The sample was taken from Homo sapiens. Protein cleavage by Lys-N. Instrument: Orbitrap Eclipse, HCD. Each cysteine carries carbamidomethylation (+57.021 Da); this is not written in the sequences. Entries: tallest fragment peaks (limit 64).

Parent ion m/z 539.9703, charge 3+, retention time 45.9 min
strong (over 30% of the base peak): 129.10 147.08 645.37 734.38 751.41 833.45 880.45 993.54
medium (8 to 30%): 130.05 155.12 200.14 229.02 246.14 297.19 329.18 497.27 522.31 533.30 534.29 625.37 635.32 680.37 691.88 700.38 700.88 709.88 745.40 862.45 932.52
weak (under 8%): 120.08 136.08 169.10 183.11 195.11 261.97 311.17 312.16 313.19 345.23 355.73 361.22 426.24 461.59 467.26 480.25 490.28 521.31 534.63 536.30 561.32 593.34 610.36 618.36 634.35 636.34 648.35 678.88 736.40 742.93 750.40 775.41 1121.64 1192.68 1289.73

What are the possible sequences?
{"KAEPAKIEAFRASLS": "high, 99%"}

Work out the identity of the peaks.
y5 (533.30); y6 (680.37); y7 (751.41); y8 (880.45); y9 (993.54); y10 (1121.64); y10++ (561.32); y11 (1192.68); y12 (1289.73); y12++ (645.37); y13++ (709.88); y14++ (745.40); b2 (200.14); b3 (329.18); b4 (426.24); b5 (497.27); b6 (625.37); b6++ (313.19); b13++ (700.38); y7-NH3 (734.38); y8-H2O (862.45); y13-H2O++ (700.88); y14-H2O++ (736.40); b2-NH3 (183.11); b3-H2O (311.17); b3-NH3 (312.16); b5-NH3 (480.25); b7-NH3++ (361.22); b12-NH3++ (648.35); b13-NH3++ (691.88); prec-NH3+++ (534.29); int(PA) (169.10); int(PAK) (297.19); int(PAKIEA) (610.36); immonium F (120.08)